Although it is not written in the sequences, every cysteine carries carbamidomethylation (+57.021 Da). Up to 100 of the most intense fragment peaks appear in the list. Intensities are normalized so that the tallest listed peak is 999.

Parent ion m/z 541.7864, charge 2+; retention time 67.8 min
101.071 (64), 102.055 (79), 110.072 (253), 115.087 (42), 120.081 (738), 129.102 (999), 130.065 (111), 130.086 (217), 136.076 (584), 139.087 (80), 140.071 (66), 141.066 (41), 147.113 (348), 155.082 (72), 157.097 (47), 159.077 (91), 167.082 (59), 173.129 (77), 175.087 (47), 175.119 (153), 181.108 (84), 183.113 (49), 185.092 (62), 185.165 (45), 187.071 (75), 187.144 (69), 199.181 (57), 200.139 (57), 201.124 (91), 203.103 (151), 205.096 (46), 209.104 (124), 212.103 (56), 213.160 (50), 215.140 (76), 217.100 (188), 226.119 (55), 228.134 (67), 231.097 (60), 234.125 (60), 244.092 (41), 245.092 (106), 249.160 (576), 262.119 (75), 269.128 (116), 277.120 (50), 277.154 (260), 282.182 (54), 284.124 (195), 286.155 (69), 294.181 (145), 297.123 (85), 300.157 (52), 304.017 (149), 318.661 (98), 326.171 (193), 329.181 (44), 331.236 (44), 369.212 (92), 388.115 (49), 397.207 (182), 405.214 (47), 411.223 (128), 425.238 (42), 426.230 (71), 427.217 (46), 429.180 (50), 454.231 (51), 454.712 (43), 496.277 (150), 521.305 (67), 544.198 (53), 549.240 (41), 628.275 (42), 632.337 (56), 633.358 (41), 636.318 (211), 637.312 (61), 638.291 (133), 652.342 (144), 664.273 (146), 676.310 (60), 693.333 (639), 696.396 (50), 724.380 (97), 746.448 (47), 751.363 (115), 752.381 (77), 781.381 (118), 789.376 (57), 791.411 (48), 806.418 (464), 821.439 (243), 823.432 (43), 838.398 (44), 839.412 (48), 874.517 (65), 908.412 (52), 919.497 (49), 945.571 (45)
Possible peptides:
- YLIGPYNSR (0.99)
Modified residues: none
Chemical formula: C50H75N13O14
Bond coverage: 5 of 8
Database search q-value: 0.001
Order not fixed by the main ion series: P5-S8
Identified fragments:
136.076 imm. Y
175.119 y1
249.160 a2
277.154 b2
318.661 y5^2
636.318 y5
676.310 y6-NH3
693.333 y6
789.376 y7-NH3
806.418 y7
919.497 y8

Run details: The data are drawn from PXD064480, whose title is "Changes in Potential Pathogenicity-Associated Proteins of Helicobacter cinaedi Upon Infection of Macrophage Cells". The biological source of the sample is Helicobacter cinaedi CCUG 18818 = ATCC BAA-847. Digested with trypsin. The spectra were recorded on Q Exactive HF.